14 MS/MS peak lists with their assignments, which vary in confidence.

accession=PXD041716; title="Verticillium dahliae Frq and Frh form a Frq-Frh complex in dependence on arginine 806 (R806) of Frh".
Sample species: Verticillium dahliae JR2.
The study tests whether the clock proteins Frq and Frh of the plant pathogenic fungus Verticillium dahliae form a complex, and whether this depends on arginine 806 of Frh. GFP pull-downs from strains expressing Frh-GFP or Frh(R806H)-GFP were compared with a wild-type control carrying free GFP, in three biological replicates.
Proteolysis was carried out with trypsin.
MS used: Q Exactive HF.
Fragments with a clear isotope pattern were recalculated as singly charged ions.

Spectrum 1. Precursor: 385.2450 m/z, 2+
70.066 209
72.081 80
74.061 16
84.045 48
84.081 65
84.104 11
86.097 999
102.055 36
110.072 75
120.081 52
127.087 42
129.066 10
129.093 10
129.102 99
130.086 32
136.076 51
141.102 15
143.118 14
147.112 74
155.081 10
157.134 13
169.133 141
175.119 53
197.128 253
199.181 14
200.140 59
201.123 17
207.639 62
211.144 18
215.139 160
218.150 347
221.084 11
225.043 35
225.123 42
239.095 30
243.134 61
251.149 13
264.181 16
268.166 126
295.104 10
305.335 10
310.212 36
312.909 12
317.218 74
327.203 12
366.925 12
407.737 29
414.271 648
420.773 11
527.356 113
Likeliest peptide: ELLPVAK
Certainty: almost certain, 98%
Ions assigned:
- 86.097: immonium L/I
- 414.271: y4+
- 218.150: y2+
- 197.128: internal PV
- 70.066: immonium P
- 215.139: a2+
- 169.133: internal PV-CO
- 268.166: internal PVA
- 527.356: y5+
- 129.102: y1-H2O+
- 72.081: immonium V
- 147.112: y1+
- 317.218: y3+
- 84.081: immonium K-NH3
- 207.639: y4++
- 243.134: b2+
- 200.140: y2-H2O+
- 84.045: immonium E-H2O
- 225.123: b2-H2O+
- 310.212: internal LPV
- 102.055: a1+
- 130.086: y1-NH3+
- 211.144: internal LP
- 201.123: y2-NH3+
- 264.181: y5++

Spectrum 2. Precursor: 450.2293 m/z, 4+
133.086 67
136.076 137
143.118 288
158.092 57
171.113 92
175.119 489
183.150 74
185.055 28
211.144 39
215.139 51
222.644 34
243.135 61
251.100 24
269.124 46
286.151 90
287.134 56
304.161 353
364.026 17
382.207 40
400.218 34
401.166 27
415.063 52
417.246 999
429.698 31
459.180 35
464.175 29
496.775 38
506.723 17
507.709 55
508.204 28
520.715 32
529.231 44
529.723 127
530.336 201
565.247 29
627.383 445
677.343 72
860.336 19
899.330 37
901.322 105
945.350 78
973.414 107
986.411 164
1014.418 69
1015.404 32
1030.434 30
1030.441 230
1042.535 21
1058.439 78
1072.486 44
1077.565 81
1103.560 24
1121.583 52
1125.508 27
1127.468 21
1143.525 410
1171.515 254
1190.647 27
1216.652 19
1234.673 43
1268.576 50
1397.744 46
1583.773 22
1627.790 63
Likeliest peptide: AVDDYIETLIPLLER and a calcium ion in place of two protons (+37.947 Da), position not fixed by the fragments
Certainty: highly likely, 90%
Ions assigned:
- 417.246: y3+
- 175.119: y1+
- 627.383: y5+
- 1143.525: a10+
- 304.161: y2+
- 143.118: a2+
- 1171.515: b10+
- 1030.441: a9+
- 530.336: y4+
- 136.076: immonium Y
- 171.113: b2+
- 286.151: y2-H2O+
- 945.350: b8+
- 1058.439: b9+
- 183.150: internal IP-CO
- 1627.790: y13+
- 243.135: internal LE
- 158.092: y1-NH3+
- 287.134: y2-NH3+
- 1121.583: y9+
- 215.139: internal TL
- 1268.576: b11+
- 1397.744: y11+
- 1234.673: y10+
- 211.144: internal IP
- 400.218: y3-NH3+
- 401.166: b4+
- 1216.652: y10-H2O+

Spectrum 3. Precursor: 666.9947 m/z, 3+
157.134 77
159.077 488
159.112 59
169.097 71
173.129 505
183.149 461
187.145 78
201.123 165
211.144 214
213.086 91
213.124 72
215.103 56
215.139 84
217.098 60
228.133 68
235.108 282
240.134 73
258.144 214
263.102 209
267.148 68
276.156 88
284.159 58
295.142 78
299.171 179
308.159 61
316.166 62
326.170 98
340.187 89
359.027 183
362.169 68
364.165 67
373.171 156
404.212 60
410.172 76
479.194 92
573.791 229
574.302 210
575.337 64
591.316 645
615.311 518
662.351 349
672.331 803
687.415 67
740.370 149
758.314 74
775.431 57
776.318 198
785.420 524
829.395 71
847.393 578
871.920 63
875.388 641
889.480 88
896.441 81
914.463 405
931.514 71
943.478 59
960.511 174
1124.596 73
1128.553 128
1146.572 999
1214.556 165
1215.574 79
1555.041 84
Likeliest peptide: none found

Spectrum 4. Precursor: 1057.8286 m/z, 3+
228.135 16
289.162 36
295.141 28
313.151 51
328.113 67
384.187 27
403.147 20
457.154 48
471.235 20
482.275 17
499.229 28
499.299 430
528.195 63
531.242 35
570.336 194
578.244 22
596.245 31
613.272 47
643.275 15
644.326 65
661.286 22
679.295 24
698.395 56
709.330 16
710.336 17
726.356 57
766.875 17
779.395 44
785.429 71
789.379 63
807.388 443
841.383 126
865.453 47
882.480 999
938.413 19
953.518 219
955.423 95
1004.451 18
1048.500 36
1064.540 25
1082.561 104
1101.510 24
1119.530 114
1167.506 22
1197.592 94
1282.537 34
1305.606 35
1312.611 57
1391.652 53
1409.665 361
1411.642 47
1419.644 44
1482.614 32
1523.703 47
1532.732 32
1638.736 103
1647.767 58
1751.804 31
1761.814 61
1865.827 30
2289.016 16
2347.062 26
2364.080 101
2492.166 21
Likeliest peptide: KTGEDLYPGSAWNLDNPDDEAPSQAPINR with an M+1 precursor
Certainty: almost certain, 99%
Ions assigned:
- 882.480: y8+
- 807.388: b7+
- 499.299: y4+
- 1409.665: y13+
- 953.518: y9+
- 570.336: y5+
- 1119.530: b11+
- 1082.561: y10+
- 1638.736: y15+
- 2364.080: y22+
- 1197.592: y11+
- 785.429: y7+
- 328.113: internal PDD
- 644.326: b6+
- 528.195: internal PDDEA
- 789.379: b7-H2O+
- 1761.814: b16+
- 1647.767: b15+
- 1312.611: y12+
- 698.395: y6+
- 1391.652: y13-H2O+
- 313.151: internal PSQ
- 457.154: internal PDDE
- 613.272: internal PGSAWN
- 1523.703: y14+
- 865.453: y8-NH3+
- 779.395: a7+
- 1419.644: b13+
- 1048.500: b10+
- 289.162: y2+
- 531.242: b5+
- 1305.606: b12+
- 1532.732: b14+
- 1751.804: y16+
- 295.141: internal PSQ-H2O
- 499.229: internal PGSAW
- 384.187: internal APSQ
- 2347.062: y22-NH3+
- 1064.540: y10-H2O+
- 1101.510: b11-H2O+
- 403.147: internal TGED
- 766.875: b14++
- 710.336: b13++
- 482.275: y4-NH3+
- 2289.016: b21+
- 228.135: internal NL

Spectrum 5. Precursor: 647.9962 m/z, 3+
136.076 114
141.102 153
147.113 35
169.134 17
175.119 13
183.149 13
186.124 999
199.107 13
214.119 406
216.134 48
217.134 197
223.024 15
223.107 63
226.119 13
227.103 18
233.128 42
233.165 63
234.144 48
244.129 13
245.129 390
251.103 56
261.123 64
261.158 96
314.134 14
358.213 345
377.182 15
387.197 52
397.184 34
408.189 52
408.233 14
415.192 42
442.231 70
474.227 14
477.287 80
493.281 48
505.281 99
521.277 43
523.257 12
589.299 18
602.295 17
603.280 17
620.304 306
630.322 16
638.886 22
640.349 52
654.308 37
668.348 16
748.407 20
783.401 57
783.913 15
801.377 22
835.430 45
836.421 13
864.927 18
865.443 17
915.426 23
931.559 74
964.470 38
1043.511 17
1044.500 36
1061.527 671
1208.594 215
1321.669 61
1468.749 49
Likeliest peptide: [+57.0215]-GVYPFLFPESKPDFNK
Certainty: more likely than not, 70%
Ions assigned:
- 186.124: a2+
- 1061.527: y9+
- 214.119: b2+
- 245.129: internal PF
- 358.213: internal PFL
- 620.304: y5+
- 1208.594: y10+
- 217.134: internal PF-CO
- 136.076: immonium Y
- 505.281: internal PFLF
- 261.158: y2+
- 442.231: internal PESK
- 261.123: internal YP
- 1321.669: y11+
- 783.401: y13++
- 408.189: internal YPF
- 1468.749: y12+
- 216.134: internal SK
- 835.430: y7+
- 521.277: internal YPFL
- 233.128: internal YP-CO
- 964.470: y8+
- 654.308: internal PESKPD
- 1044.500: y9-NH3+
- 147.113: y1+
- 748.407: y6+
- 864.927: y14++
- 227.103: internal PE
- 1043.511: y9-H2O+
- 602.295: y5-H2O+
- 603.280: y5-NH3+
- 377.182: b3+
- 314.134: internal PES
- 474.227: b4+
- 244.129: y2-NH3+
- 199.107: internal PE-CO
- 523.257: y4+

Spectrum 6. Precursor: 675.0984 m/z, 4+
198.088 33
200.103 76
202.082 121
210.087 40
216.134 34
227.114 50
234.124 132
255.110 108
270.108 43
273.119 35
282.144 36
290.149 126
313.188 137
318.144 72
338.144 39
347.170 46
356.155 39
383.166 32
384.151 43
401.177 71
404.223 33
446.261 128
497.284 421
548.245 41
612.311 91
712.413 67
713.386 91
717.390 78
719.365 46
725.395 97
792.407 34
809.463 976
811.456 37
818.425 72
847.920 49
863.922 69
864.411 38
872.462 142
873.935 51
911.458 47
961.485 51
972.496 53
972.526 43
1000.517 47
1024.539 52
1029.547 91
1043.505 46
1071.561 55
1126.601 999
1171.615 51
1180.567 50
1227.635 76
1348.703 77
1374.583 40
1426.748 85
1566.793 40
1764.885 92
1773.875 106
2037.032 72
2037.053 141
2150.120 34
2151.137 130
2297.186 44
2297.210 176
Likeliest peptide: [+57.0215]-GSAQFLSVRPGDPTTPGYPSKPGAPR
Certainty: about even, 60%
Ions assigned:
- 1126.601: y11+
- 809.463: y8+
- 497.284: y5+
- 2297.210: y22+
- 2037.053: y20+
- 313.188: y6++
- 202.082: b2+
- 255.110: b3-H2O+
- 1029.547: y10+
- 713.386: y14++
- 717.390: y21+++
- 1227.635: y12+
- 200.103: internal AQ
- 318.144: internal PGY
- 401.177: b4+
- 712.413: y7+
- 847.920: y17++
- 347.170: internal AQF
- 972.526: y9+
- 270.108: internal PGD
- 384.151: b4-NH3+
- 548.245: b5+
- 273.119: b3+
- 216.134: internal SK
- 2150.120: y21+
- 383.166: b4-H2O+

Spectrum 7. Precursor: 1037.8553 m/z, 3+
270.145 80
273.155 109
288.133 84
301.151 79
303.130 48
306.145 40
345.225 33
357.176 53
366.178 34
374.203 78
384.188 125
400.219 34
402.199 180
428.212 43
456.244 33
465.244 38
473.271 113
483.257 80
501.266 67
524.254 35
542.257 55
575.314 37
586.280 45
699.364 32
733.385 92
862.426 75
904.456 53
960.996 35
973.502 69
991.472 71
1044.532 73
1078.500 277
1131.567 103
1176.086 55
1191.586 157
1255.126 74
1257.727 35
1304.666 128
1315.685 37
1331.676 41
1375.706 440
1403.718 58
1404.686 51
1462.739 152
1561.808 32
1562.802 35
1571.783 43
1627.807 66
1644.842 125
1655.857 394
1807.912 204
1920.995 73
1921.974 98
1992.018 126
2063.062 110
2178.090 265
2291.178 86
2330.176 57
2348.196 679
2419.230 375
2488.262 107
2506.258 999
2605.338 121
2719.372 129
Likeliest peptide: VVTSGGGSAGIDAALYMVSALISEESATEVAR
Certainty: about even, 40%
Ions assigned:
- 1375.706: y13+
- 1078.500: y10+
- 1191.586: y11+
- 1462.739: y14+
- 1304.666: y12+
- 473.271: a6+
- 733.385: y7+
- 483.257: b6-H2O+
- 862.426: y8+
- 991.472: y9+
- 501.266: b6+
- 357.176: internal AGID
- 303.130: internal TSGG
- 575.314: y5+
- 1562.802: y15+ iso1
- 345.225: y3+
- 1561.808: y15+

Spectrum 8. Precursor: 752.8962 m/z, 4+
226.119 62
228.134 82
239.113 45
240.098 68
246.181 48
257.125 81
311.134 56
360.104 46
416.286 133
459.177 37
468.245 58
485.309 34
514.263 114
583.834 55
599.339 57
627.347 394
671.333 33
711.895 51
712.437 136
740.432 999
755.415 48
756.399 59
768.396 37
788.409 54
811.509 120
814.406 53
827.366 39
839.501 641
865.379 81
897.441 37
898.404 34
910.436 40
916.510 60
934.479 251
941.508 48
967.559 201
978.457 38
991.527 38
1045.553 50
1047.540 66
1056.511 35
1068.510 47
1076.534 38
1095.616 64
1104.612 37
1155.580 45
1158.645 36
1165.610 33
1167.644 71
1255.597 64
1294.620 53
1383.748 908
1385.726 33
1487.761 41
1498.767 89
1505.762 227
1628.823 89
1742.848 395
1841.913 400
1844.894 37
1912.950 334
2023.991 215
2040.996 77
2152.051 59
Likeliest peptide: AIGERLDIVQPAQETAEERLAWGALDR with an M+1 precursor
Certainty: about even, 60%
Ions assigned:
- 1912.950: y17+
- 2023.991: y18-NH3+
- 967.559: b9+
- 514.263: y5-NH3+
- 2040.996: y18+
- 1095.616: b10+
- 788.409: y7+
- 1487.761: y13+

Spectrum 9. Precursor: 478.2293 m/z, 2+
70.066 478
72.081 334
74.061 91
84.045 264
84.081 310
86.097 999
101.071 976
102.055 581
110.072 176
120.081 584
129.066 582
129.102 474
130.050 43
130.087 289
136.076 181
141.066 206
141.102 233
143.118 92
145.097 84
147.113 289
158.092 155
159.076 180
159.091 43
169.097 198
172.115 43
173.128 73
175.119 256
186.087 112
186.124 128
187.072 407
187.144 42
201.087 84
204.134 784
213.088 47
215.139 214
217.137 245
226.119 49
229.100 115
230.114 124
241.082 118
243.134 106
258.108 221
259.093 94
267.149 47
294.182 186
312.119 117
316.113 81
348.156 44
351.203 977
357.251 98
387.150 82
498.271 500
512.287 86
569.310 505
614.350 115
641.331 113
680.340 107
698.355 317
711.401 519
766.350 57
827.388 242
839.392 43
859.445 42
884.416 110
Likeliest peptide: no confident match

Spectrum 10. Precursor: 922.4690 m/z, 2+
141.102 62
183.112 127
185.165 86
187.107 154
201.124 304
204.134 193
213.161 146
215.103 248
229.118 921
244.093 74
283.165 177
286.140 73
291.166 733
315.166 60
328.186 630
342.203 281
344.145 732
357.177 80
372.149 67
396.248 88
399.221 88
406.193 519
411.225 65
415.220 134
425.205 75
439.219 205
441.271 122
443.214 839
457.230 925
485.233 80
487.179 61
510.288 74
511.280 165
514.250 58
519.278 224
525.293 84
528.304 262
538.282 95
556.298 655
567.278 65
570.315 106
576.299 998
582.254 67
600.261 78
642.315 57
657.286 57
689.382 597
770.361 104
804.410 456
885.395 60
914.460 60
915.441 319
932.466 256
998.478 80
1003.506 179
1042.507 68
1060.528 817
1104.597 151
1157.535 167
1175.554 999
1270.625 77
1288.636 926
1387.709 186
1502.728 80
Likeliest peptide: no confident match

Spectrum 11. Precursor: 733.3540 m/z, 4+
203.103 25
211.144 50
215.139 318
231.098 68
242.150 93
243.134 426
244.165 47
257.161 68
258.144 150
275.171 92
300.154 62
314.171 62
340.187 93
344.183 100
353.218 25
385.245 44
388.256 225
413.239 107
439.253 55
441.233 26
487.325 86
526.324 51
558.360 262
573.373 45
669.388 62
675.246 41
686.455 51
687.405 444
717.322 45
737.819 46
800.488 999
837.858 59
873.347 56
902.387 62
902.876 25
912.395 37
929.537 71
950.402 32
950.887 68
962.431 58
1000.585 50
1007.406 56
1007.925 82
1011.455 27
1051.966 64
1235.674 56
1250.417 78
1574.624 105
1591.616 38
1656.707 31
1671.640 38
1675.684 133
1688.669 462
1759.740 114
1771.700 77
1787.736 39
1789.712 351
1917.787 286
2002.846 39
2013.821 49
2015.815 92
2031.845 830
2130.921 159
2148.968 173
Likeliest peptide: LETPIEVPQGEQDAEENNVLEAVLQK with a calcium ion in place of two protons (+37.947 Da); the site is not settled
Certainty: highly likely, 90%
Ions assigned:
- 800.488: y7+
- 2031.845: b18+
- 687.405: y6+
- 243.134: b2+
- 215.139: a2+
- 1917.787: b17+
- 558.360: y5+
- 388.256: y3+
- 2148.968: y19+
- 2130.921: b19+
- 258.144: y2-NH3+
- 413.239: a4+
- 344.183: b3+
- 340.187: internal PIE
- 242.150: internal LQ
- 275.171: y2+
- 487.325: y4+
- 231.098: internal ET
- 257.161: y2-H2O+
- 669.388: y6-H2O+
- 300.154: internal EAV
- 314.171: internal LEA
- 962.431: y17++
- 439.253: internal PIEV
- 211.144: internal PI
- 2013.821: b18-H2O+
- 244.165: y4++
- 1656.707: b15-H2O+
- 441.233: b4+
- 203.103: internal ET-CO

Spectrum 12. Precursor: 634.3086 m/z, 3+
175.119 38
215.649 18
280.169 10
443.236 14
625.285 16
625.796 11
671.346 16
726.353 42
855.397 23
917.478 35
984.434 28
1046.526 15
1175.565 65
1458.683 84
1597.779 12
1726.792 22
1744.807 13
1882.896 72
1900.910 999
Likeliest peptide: ASQRPADEETQEEVRR
Certainty: highly likely, 90%
Ions assigned:
- 1900.910: prec+
- 1458.683: y12+
- 1175.565: y9+
- 726.353: b7+
- 175.119: y1+
- 917.478: y7+
- 984.434: b9+
- 855.397: b8+
- 1726.792: b15+
- 215.649: y3++
- 671.346: y5-NH3+
- 1046.526: y8+
- 443.236: b4+
- 280.169: y4++

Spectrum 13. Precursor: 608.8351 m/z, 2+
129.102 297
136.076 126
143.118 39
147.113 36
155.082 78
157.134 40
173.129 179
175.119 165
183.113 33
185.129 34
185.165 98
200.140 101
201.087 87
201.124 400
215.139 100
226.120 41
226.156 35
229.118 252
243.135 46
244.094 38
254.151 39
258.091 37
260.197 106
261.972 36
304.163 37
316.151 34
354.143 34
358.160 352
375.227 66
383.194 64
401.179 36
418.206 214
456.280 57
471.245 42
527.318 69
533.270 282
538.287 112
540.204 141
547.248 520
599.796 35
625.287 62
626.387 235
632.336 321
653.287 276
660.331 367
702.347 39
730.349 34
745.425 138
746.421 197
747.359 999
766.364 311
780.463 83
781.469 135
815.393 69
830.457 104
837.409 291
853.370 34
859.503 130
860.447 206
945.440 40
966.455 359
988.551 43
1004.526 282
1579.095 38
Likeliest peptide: DLEIIVGEATR with an M+1 precursor
Certainty: almost certain, 99%
Ions assigned:
- 201.124: a2+
- 358.160: b3+
- 632.336: y6+
- 533.270: y5+
- 229.118: b2+
- 175.119: y1+
- 745.425: y7+
- 471.245: b4+

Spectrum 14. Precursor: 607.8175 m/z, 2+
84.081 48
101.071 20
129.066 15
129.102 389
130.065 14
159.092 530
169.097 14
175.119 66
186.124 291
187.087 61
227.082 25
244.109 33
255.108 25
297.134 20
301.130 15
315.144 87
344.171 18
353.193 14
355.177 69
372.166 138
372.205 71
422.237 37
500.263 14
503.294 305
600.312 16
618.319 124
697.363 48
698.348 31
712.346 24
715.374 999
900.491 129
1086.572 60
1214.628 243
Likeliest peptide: GAWGKPN[+0.9840]GTVAR
Certainty: almost certain, 99%
Ions assigned:
- 715.374: y7+
- 159.092: immonium W
- 503.294: y5+
- 186.124: internal GK
- 1214.628: prec+
- 372.166: b4+
- 900.491: y9+
- 618.319: y6+
- 315.144: b3+
- 372.205: internal WGK
- 175.119: y1+
- 1086.572: y10+
- 84.081: immonium K-NH3
- 697.363: y7-H2O+
- 422.237: y8++
- 244.109: internal WG
- 698.348: y7-NH3+
- 712.346: b7+
- 297.134: b3-H2O+
- 101.071: a2+
- 344.171: a4+
- 600.312: y6-H2O+
- 129.066: b2+
- 500.263: b5+